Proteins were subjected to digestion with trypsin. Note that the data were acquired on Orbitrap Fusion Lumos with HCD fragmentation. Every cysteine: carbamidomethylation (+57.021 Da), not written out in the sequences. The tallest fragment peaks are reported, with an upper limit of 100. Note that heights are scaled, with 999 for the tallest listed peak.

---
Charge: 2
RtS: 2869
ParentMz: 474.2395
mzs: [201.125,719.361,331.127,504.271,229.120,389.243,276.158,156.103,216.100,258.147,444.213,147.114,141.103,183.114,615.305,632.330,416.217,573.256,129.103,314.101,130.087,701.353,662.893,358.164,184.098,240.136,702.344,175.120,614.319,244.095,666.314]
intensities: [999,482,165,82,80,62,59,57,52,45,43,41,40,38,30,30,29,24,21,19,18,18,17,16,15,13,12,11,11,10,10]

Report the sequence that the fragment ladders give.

Precursor neutral mass is 946.464 Da (m/z 474.2395, charge state 2+).

Reading from the C-terminal end, the y series starts at water plus a proton (19.018):
y1 147.114: +128.096 = K
y2 276.158: +129.044 = E
y3 389.243: +113.085 = L/I
y4 504.271: +115.028 = D
y5 632.330: +128.059 = Q
y6 719.361: +87.031 = S
Final y -> MH+: 228.11 = a gap that fits D + L/I, or E + V, or M + P (order open)

b-ion series, N-terminus onward, starting at 1.007 (a proton):
b2 229.120: +228.113 = a gap that fits D + L/I, or E + V, or M + P (order open)
b4 444.213: +215.093 = a gap that fits N + T, or Q + S (order open)

From these steps alone: [228.113]SQDLEK. L is written for L/I.

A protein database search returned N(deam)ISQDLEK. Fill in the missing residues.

Gap 228.113 -> N(deam)I (228.111)
Peptide mass: 946.461 Da (calculated).

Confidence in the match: very strong, 98%
Identified fragments: 201.125 a2 | 719.361 y6 | 331.127 internal-SQD | 504.271 y4 | 229.120 b2 | 389.243 y3 | 276.158 y2 | 216.100 internal-SQ | 258.147 y2-H2O | 444.213 b4 | 147.114 y1 | 615.305 y5-NH3 | 632.330 y5 | 416.217 a4 | 129.103 y1-H2O | 130.087 y1-NH3 | 701.353 y6-H2O | 358.164 internal-DLE | 614.319 y5-H2O | 244.095 internal-QD